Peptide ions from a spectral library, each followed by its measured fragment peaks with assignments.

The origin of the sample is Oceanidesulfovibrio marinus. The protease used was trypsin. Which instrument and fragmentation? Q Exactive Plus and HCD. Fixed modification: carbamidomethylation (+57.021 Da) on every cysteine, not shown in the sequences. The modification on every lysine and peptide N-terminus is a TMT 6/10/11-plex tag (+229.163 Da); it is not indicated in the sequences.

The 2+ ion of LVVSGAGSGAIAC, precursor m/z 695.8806
120.08  15
133.04  24 (imm. C(cam))
158.09  8
162.02  10
175.12  67
179.05  100 (y1)
184.07  7
230.17  34 (intact tag)
250.09  81 (y2)
257.16  7
301.21  14
343.25  8 (b1)
375.23  14
376.27  12
378.74  19
407.25  15
413.20  8
415.25  19
441.76  21
442.32  14 (b2)
470.28  35
500.34  12
504.28  14
505.79  11
528.33  25
541.39  22 (b3)
587.39  30
592.62  8
603.34  15
614.84  12
619.37  9
625.35  9
628.42  7 (b4)
645.85  9
651.34  22
680.71  7
681.05  7
685.44  12 (b5)
689.39  7
689.71  7
702.87  26
712.42  8
722.38  24
749.39  39
756.48  11 (b6)
768.39  13
771.46  10
778.91  13
793.42  7
796.90  18
798.92  9
813.50  9 (b7)
825.39  10
850.44  14
856.49  30
892.48  8
897.48  8
905.98  7
906.49  10
957.56  17 (b9)
963.51  11
1000.60  8 (a10)
1028.59  55 (b10)
1141.68  11 (b11)
Confidence in the match: 99%

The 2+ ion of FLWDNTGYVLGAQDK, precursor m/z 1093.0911
121.45  7
121.46  5
121.51  6
121.51  5
121.56  2
121.57  3
173.15  6
175.16  2
176.16  4
230.17  67 (intact tag)
273.26  2
301.66  2
349.24  11 (a1)
375.27  3
376.28  100 (y1)
377.24  44 (b1)
462.33  7 (a2)
489.36  2
490.32  42 (b2)
491.30  12
491.33  2
560.40  3
619.36  15 (y3)
638.35  2
648.41  5 (a3)
676.40  18 (b3)
690.40  10 (y4)
747.42  37 (y5)
791.43  56 (b4)
848.43  5 (y13^2)
860.50  28 (y6)
866.46  2
905.47  9 (b5)
959.57  18 (y7)
978.52  2 (a6)
1006.52  9 (b6)
1063.54  7 (b7)
1071.08  4
1074.60  3
1084.09  12 (precursor-H2O^2)
1084.58  26 (precursor-NH3^2)
1112.53  2
1122.64  5 (y8)
1179.66  14 (y9)
1198.60  5 (a8)
1226.60  15 (b8)
1228.58  2
1280.70  5 (y10)
1297.68  2 (a9)
1325.68  15 (b9)
1377.73  2 (y11-NH3)
1394.75  23 (y11)
1438.76  9 (b10)
1495.77  3 (b11)
1509.77  11 (y12)
1566.81  3 (b12)
1694.87  2 (b13)
1695.86  12 (y13)
1808.94  5 (y14)
1809.91  14 (b14)
1956.00  2
1957.00  3
2027.04  3
2028.05  8
Confidence in the match: 99%